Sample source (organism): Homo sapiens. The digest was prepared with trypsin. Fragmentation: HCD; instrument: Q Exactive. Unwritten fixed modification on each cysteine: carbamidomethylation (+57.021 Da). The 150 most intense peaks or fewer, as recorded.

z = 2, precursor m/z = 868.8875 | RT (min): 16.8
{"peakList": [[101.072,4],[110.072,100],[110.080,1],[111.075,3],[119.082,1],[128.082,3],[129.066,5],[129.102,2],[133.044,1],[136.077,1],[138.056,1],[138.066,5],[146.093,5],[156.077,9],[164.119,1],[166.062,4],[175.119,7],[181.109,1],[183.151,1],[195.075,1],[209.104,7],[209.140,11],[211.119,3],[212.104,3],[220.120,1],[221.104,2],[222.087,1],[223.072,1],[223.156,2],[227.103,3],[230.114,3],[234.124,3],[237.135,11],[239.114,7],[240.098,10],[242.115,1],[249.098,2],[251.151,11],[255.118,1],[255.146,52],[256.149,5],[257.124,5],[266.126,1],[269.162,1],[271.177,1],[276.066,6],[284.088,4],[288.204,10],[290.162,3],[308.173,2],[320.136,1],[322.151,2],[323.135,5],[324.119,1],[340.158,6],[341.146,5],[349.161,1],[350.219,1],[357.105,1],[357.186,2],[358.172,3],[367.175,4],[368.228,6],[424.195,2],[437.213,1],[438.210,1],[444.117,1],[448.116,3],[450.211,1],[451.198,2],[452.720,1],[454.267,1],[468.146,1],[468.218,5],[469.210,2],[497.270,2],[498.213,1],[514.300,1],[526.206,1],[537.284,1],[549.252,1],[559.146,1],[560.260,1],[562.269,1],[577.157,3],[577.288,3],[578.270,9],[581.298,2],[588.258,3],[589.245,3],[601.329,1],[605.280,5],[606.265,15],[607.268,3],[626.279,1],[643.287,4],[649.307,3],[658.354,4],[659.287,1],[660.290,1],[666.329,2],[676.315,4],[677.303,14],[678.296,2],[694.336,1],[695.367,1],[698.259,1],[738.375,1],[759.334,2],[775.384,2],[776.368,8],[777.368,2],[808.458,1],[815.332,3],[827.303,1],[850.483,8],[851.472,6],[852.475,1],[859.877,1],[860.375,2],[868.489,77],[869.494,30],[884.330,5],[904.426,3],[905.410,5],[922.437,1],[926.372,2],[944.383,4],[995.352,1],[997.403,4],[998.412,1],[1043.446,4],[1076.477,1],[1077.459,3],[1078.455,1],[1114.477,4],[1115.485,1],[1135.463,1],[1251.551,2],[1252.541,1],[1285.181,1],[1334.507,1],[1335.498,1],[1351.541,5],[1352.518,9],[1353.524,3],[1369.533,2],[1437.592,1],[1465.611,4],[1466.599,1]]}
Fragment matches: 110.072: imm(H), 255.146: y2, 606.265: b5-NH3, 677.303: b6-NH3, 251.151: int IH, 237.135: y2-H2O, 240.098: b2-NH3, 1352.518: b12-NH3, 776.368: b7-NH3, 239.114: b2-H2O, 209.104: int HA, 368.228: y3, 340.158: b3-H2O, 276.066: int DC, 1351.541: b12-H2O, 905.410: b8-NH3, 256.149: y2 13C, 341.146: b3-NH3, 257.124: b2, 468.218: b4-H2O, 605.280: b5-H2O, 676.315: b6-H2O, 944.383: y8, 1114.477: y10, 101.072: a1, 1043.446: y9, 367.175: int TQH, 1465.611: b13-NH3, 643.287: y5, 1077.459: b10-NH3, 448.116: int GDCD, 212.104: int QT-H2O, 815.332: y7, 1353.524: b12-NH3 13C, 111.075: imm(H) 13C, 358.172: b3, 607.268: b5-NH3 13C, 230.114: int QT, 904.426: b8-H2O, 1251.551: y11, 777.368: b7-NH3 13C, 223.156: int IH-CO, 926.372: y8-H2O, 666.329: a6, 860.375: p-NH3^2, 308.173: int HAV, 775.384: b7-H2O, 469.210: b4-NH3, 1369.533: b12, 438.210: int TQHA, 349.161: int TQH-H2O, 181.109: int HA-CO, 437.213: int HAVE, 452.720: b8-H2O^2, 1115.485: y10 13C, 626.279: y11^2, 694.336: b6, 1076.477: b10-H2O, 350.219: y3-H2O, 133.044: imm(C(cam)), 1078.455: b10-NH3 13C, 526.206: int CDIH, 922.437: b8, 266.126: int QH, 859.877: p-H2O^2
What it could be:
1) QQTQHAVEGDCDIHV [99%]
PTMs: only the fixed ones; Monoisotopic mass: 1735.7584 Da; Error: +1.2 ppm; Explained intensity: 56%; Bonds covered: 10 of 14; Protein: Alpha-2-HS-glycoprotein (AHSG, P12763); Location: 104-118; Taxon: Bos taurus; Residues the ladder does not order: G9-D10, C11-D12, H14-V15